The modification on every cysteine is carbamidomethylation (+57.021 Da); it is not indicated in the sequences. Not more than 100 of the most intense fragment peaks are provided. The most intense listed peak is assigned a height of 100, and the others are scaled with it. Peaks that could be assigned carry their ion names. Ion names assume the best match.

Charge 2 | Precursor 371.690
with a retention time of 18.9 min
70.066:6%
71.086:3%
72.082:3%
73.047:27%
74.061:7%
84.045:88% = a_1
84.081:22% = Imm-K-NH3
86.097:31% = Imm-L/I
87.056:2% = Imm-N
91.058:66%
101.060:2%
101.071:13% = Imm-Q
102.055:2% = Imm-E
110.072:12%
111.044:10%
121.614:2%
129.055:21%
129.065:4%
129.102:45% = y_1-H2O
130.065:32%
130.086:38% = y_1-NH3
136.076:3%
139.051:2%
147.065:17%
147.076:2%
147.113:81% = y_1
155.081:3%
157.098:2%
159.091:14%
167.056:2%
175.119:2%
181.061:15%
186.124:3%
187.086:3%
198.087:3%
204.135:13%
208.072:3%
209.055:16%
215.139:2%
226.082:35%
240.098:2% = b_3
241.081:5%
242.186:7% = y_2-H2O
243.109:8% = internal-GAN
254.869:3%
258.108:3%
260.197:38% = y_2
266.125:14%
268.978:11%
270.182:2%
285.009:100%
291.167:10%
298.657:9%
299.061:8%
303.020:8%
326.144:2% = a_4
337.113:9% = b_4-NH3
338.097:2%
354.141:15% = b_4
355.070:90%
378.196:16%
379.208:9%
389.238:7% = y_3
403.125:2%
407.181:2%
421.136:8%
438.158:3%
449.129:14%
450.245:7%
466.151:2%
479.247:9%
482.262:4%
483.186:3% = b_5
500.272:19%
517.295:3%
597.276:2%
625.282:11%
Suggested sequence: [Gln->pyro-Glu]-QGANEIK (0.95)
Molecular formula: C31H51N9O12
Matched intensity: 37%
Backbone bonds with an ion: 4 of 6
Organism: Homo sapiens
Precursor neutral mass: 741.365 Da
Residues the ladder does not order: Q1-A3

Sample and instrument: Taxonomy: Homo sapiens. Experimental condition: material: depleted plasma; time: baseline; treatment: none (pre-treatment); clinical group: axial spondyloarthritis, responder. The sample was digested using trypsin. Tandem mass spectra were obtained on Q Exactive HF.